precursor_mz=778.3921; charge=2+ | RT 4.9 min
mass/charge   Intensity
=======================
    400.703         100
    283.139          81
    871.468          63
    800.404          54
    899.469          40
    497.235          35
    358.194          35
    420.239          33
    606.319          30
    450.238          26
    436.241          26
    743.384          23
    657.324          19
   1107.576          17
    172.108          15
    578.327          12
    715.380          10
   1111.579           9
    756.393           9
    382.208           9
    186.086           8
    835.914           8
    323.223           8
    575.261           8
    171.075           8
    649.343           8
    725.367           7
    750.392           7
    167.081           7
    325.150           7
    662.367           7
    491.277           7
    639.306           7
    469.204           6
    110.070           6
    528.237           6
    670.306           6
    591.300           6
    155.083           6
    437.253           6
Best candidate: [+304.2071]-DWHGVPGQVDAA (confidence 99%)
PTMs: a TMTpro tag on the N-terminus
Theoretical neutral mass: 1554.7751 Da
Precursor mass error: -3.5 ppm
Share of listed intensity explained: 49%
Backbone bonds with an ion: 6 of 11
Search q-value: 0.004
From protein: Vitronectin (VTN, P04004)
Location: 338-349
Protein's organism: Homo sapiens
Precursor neutral mass: 1554.770 Da
Specificity: one end was not made by the enzyme
Stretches of unproven order: P6-Q8, V9-A12
What each peak is: 657.324 is y7; 756.393 is y8 +V; 420.239 is b1 +[+304.2071]-D; 606.319 is b2 +W; 743.384 is b3 +H; 800.404 is b4 +G; 899.469 is b5 +V; 591.300 is b8 2+ +PGQ; 639.306 is y7-H2O; 725.367 is b3-H2O; 578.327 is a2; 715.380 is a3; 283.139 is int. PGQ; 382.208 is int. VPGQ; 497.235 is int. PGQVD; 110.070 is immonium H

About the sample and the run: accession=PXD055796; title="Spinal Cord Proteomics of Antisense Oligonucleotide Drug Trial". Sample: Homo sapiens. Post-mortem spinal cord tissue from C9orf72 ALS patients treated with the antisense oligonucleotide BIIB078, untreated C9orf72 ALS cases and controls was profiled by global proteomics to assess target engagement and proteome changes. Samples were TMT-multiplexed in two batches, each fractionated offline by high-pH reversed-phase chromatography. Sample conditions: run type: fraction series; material: spinal cord tissue; extract: high-pH reversed-phase peptide fraction; fraction: 54. The digestion used trypsin. Acquisition: HCD on Orbitrap Astral.